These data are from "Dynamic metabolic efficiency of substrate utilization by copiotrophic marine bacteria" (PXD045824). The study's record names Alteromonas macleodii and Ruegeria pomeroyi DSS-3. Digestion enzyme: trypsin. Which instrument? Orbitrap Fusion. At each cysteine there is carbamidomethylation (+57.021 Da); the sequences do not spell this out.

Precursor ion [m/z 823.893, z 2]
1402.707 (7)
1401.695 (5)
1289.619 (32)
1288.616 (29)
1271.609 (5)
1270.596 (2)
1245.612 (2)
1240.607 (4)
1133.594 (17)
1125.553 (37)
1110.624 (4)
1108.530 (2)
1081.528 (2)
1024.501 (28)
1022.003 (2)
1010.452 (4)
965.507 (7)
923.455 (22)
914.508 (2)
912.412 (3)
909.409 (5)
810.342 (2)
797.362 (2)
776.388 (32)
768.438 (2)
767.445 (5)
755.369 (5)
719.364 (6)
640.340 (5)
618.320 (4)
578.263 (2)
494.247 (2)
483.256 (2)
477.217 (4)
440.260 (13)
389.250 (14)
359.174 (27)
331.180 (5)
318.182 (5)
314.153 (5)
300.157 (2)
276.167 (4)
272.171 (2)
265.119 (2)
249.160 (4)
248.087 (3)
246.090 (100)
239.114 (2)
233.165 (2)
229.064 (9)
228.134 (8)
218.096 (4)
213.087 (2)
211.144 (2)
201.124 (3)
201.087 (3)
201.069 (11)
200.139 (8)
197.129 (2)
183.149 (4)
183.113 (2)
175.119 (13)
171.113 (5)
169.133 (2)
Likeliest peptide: MNIYTTFGTNDLTR
Certainty: high, 99%
Calculated mass: 1645.7770 Da | Matched intensity: 72% | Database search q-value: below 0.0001 | Protein: Glyoxalase/fosfomycin resistance/dioxygenase domain-containing protein (SPO0922, Q5LUY0) | Location: 1-14 | Organism: Ruegeria pomeroyi | Stretches of unproven order: M1-N2, N10-D11
What each peak is: 246.09 (b2), 1125.55 (y10), 1289.62 (y11 iso1), 776.39 (y7), 1288.62 (y11), 1024.50 (y9), 359.17 (b3), 923.46 (y8), 389.25 (y3), 175.12 (y1), 229.06 (b2-NH3), 228.13 (NI internal), 200.14 (NI-CO internal), 1402.71 (y12 iso1), 719.36 (y6), 331.18 (a3), 1401.70 (y12), 276.17 (y2), 218.10 (a2), 618.32 (y5), 265.12 (YT internal), 1108.53 (y10-NH3), 1270.60 (y11-H2O)